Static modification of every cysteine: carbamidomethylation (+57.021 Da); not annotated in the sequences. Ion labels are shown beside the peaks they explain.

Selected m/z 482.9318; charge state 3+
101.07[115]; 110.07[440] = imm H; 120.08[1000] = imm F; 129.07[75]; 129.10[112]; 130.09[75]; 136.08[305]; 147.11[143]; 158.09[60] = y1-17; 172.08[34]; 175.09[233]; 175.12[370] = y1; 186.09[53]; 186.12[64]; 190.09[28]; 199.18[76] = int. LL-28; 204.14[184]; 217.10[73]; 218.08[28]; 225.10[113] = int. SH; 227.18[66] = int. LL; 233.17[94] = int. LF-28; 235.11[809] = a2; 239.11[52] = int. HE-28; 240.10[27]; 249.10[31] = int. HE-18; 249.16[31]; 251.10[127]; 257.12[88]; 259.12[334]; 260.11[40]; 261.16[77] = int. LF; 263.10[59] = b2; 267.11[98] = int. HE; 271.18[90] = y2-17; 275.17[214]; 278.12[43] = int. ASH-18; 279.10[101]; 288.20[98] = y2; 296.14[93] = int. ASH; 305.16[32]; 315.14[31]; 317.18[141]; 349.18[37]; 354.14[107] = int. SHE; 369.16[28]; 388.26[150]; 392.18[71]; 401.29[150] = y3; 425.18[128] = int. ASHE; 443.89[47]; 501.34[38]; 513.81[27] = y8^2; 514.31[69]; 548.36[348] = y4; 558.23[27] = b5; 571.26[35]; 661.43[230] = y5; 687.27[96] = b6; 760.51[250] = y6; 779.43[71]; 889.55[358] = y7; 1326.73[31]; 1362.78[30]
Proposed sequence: DFASHEVLFLLR
Certainty: 0.99
Alternatives: none
Mods: none; Calculated mass: 1445.7667 Da; Mass error: +4.7 ppm; Share of listed intensity explained: 62%; Bonds covered: 9 of 11; Neutral mass: 1445.774 Da; Stretches of unproven order: D1-F2, A3-S4
Likely interfering peptide: AGQQWVDYLLAGK (3+), giving 129.07: b2, 147.11: y1, 204.14: y2, 257.12: b3, 275.17: y3, 501.34: y5, 571.26: b5, 779.43: y7

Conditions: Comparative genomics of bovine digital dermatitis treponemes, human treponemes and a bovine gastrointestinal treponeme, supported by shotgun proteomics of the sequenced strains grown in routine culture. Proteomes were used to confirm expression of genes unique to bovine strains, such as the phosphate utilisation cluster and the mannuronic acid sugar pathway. The enzyme used for digestion was trypsin. Measurements were performed with Q Exactive as the instrument.